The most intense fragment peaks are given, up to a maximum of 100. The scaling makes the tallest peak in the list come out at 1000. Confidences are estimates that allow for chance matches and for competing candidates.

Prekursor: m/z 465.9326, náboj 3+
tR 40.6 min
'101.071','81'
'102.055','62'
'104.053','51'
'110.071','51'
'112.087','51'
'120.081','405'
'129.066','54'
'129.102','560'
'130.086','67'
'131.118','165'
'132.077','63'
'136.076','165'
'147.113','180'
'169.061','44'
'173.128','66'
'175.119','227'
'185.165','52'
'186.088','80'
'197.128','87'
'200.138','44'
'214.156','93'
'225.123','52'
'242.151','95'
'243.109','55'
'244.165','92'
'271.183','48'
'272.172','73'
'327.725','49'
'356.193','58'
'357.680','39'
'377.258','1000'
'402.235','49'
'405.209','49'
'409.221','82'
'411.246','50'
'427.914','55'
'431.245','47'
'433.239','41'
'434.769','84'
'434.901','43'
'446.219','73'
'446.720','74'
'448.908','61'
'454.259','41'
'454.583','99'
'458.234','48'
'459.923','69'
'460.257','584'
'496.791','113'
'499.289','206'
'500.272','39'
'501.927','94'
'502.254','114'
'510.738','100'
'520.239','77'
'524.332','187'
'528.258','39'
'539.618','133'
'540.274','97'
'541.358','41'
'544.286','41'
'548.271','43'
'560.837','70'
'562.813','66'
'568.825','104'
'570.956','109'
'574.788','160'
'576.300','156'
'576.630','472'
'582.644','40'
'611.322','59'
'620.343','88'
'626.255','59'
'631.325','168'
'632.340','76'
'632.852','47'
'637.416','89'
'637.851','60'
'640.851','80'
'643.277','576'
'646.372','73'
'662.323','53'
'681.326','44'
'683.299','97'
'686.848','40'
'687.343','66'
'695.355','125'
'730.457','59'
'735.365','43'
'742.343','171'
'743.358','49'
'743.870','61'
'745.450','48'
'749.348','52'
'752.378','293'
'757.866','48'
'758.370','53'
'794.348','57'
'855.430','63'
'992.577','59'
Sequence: NQREDVLLRPR, almost certain
PTMs: none
Elemental formula: C58H102N22O18
Precursor error: +1.2 ppm
Bonds covered: 8 of 10
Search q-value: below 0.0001
Observed mass: 1394.776 Da
Order not fixed by the main ion series: N1-Q2, L8-R9
Fragment matches: 101.071 is immonium Q; 102.055 is immonium E; 112.087 is immonium R-NH3; 175.119 is y1; 243.109 is b2; 271.183 is y4++; 272.172 is y2; 327.725 is y5++; 377.258 is y6++; 411.246 is y3-NH3; 434.769 is y7++; 459.923 is prec-H2O+++; 460.257 is prec-NH3+++; 499.289 is y8++; 524.332 is y4-NH3; 528.258 is b4; 541.358 is y4; 562.813 is b9++; 568.825 is y9-NH3++; 626.255 is b5-NH3; 632.852 is y10-NH3++; 637.416 is y5-NH3; 643.277 is b5; 742.343 is b6; 855.430 is b7

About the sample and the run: Proteolysis: trypsin. Data were collected with HCD fragmentation on Orbitrap Exploris 480.